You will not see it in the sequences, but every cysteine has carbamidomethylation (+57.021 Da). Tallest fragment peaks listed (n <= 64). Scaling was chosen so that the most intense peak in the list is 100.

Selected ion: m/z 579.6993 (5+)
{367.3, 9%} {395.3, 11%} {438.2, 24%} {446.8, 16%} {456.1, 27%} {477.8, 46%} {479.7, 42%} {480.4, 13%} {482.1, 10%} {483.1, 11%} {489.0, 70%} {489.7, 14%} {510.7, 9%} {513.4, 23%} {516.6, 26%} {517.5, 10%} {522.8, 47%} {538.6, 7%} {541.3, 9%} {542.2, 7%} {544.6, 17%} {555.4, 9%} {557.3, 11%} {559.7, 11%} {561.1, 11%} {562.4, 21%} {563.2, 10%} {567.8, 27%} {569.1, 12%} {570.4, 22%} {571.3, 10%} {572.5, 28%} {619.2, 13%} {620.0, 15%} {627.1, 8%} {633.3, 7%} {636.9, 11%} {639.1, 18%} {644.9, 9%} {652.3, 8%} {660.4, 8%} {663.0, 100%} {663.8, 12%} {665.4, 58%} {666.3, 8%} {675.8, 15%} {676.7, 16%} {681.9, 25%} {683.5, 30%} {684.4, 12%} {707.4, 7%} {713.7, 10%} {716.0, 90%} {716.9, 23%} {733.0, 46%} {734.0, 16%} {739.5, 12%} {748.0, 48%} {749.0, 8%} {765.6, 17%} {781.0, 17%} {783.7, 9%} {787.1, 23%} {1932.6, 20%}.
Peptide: CLKEEIHKDVLVTGEYQLSDVPGHK (very strong)
Formula: C127H204N34O41S | Calculated monoisotopic mass: 2893.4644 Da | Error: -1.5 ppm | Backbone bonds with an ion: 14 of 24 | Taxon: Magallana gigas | Stretches of unproven order: C1-E5, I6-K8, D9-V10, P22-K25
Fragment assignments:
{367.3, 9%}[none] {395.3, 11%}[none] {438.2, 24%}[y4] {446.8, 16%}[none] {456.1, 27%}[none] {477.8, 46%}[y13+++] {479.7, 42%}[none] {480.4, 13%}[none] {482.1, 10%}[none] {483.1, 11%}[none] {489.0, 70%}[b12+++] {489.7, 14%}[none] {510.7, 9%}[none] {513.4, 23%}[none] {516.6, 26%}[none] {517.5, 10%}[none] {522.8, 47%}[b13+++] {538.6, 7%}[none] {541.3, 9%}[none] {542.2, 7%}[none] {544.6, 17%}[none] {555.4, 9%}[none] {557.3, 11%}[none] {559.7, 11%}[none] {561.1, 11%}[none] {562.4, 21%}[none] {563.2, 10%}[none] {567.8, 27%}[none] {569.1, 12%}[none] {570.4, 22%}[none] {571.3, 10%}[none] {572.5, 28%}[y10++] {619.2, 13%}[none] {620.0, 15%}[y17+++] {627.1, 8%}[b10++] {633.3, 7%}[none] {636.9, 11%}[y11++] {639.1, 18%}[b16+++] {644.9, 9%}[none] {652.3, 8%}[y6] {660.4, 8%}[b5] {663.0, 100%}[none] {663.8, 12%}[none] {665.4, 58%}[y12++] {666.3, 8%}[none] {675.8, 15%}[none] {676.7, 16%}[none] {681.9, 25%}[b17+++] {683.5, 30%}[b11++] {684.4, 12%}[none] {707.4, 7%}[none] {713.7, 10%}[none] {716.0, 90%}[y13++] {716.9, 23%}[none] {733.0, 46%}[b12++] {734.0, 16%}[none] {739.5, 12%}[y7] {748.0, 48%}[none] {749.0, 8%}[none] {765.6, 17%}[y14++] {781.0, 17%}[none] {783.7, 9%}[b13++] {787.1, 23%}[b20+++] {1932.6, 20%}[none].

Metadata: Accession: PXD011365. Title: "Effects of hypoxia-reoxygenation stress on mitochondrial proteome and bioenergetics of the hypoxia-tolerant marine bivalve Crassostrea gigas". The sample was taken from Magallana gigas. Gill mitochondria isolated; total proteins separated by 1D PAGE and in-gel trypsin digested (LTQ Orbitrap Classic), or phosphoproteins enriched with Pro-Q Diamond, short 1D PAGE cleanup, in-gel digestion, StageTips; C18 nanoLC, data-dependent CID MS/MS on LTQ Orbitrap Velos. The sample: material: gill mitochondria; extract: phosphoprotein-enriched mitochondrial proteins. Digestion protease: trypsin. MS2 resolution: low (0.5 m/z tolerance).